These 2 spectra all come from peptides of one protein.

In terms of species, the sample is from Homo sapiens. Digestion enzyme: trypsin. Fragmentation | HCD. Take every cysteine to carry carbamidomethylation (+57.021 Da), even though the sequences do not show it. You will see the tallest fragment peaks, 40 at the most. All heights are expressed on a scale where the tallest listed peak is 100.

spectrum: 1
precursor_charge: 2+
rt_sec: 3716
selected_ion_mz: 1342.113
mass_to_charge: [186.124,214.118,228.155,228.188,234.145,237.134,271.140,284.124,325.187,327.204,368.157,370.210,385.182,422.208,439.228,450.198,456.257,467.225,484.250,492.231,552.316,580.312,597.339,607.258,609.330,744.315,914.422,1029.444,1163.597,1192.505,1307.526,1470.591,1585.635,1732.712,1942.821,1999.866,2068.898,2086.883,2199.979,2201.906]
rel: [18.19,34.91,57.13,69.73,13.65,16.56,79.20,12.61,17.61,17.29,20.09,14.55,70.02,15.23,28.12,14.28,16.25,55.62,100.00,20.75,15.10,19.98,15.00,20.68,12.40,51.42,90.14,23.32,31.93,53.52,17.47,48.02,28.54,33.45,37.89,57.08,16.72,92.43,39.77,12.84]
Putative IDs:
#1 NGVNVISGPIFDYDYDGLHDTEDK	very high
Peak assignments:
- internal-VN-CO, 186.124
- internal-VN, 214.118
- b3, 271.140
- internal-NVI, 327.204
- b4-NH3, 368.157
- internal-GVNV, 370.210
- b4, 385.182
- a5, 456.257
- b5-NH3, 467.225
- b5, 484.250
- y4, 492.231
- b6-NH3, 580.312
- b6, 597.339
- y5, 607.258
- y6, 744.315
- y8, 914.422
- y9, 1029.444
- y10, 1192.505
- y11, 1307.526
- y12, 1470.591
- y13, 1585.635
- y14, 1732.712
- y16, 1942.821
- y17, 1999.866
- y18-H2O, 2068.898
- y18, 2086.883
- y19, 2199.979

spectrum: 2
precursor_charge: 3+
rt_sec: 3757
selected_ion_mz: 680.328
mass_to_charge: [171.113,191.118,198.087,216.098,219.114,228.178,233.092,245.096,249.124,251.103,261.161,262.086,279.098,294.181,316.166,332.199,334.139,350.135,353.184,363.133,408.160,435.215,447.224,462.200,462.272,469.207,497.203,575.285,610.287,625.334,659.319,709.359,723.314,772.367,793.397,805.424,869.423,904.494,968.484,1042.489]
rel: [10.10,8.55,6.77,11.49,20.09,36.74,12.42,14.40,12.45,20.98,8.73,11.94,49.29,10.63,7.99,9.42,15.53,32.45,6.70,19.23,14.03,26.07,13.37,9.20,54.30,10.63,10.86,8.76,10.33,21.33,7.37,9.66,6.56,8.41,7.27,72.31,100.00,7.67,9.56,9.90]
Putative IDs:
#1 YDAFLVTNM[+15.9949]VPM[+15.9949]YPAFK	very high
Peak assignments:
- internal-AF-CO, 191.118
- internal-TN-H2O, 198.087
- internal-TN, 216.098
- internal-AF, 219.114
- internal-PM[+15.9949], 245.096
- a2, 251.103
- internal-FL, 261.161
- internal-NM[+15.9949], 262.086
- b2, 279.098
- y2, 294.181
- internal-PAF, 316.166
- internal-AFL, 332.199
- internal-DAF, 334.139
- b3, 350.135
- internal-TNM[+15.9949], 363.133
- internal-PM[+15.9949]Y, 408.160
- y7++, 435.215
- internal-DAFL, 447.224
- internal-VTNM[+15.9949], 462.200
- y4, 462.272
- a4, 469.207
- b4, 497.203
- b5, 610.287
- y5, 625.334
- b6, 709.359
- internal-PM[+15.9949]YPAF, 723.314
- y6, 772.367
- y7-CH4SO, 805.424
- y7, 869.423
- y8-CH4SO, 904.494
- y8, 968.484

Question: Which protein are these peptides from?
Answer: Autotaxin (ENPP2, Q13822).

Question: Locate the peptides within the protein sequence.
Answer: YDAFLVTNMVPMYPAFK (694-710), NGVNVISGPIFDYDYDGLHDTEDK (729-752).

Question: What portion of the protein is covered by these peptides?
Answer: 5% (41 of 863 residues).